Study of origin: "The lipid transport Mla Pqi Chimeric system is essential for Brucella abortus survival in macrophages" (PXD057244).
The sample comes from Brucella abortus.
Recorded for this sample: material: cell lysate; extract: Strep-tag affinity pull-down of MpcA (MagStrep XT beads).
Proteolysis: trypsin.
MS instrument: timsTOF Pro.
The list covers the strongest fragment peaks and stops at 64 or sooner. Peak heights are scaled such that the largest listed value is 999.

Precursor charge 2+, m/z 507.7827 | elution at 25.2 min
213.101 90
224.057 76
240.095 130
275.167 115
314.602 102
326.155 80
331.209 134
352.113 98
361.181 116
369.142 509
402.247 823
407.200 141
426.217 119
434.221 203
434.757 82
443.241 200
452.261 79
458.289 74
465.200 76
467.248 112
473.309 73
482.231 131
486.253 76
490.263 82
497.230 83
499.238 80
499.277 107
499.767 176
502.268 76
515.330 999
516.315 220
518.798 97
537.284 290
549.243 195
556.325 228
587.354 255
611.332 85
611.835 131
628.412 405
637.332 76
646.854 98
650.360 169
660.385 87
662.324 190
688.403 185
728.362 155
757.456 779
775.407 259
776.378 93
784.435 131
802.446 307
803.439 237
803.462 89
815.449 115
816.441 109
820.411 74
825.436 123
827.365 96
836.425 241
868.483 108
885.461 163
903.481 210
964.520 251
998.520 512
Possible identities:
  EQEILAGVR (prob. 99%)
Monoisotopic mass: 1013.5506 Da; Bond coverage: 5 of 8; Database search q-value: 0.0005; Source protein: Fe-S cluster assembly protein SufB (BruAb1_0940, Q57DI0); Taxon: Brucella abortus; Measured neutral mass: 1013.551 Da
Assigned peaks:
* 240.095 = b2-H2O
* 331.209 = y3
* 369.142 = b3-H2O
* 402.247 = y4
* 482.231 = b4-H2O
* 515.330 = y5
* 628.412 = y6
* 757.456 = y7
* 868.483 = y8-NH3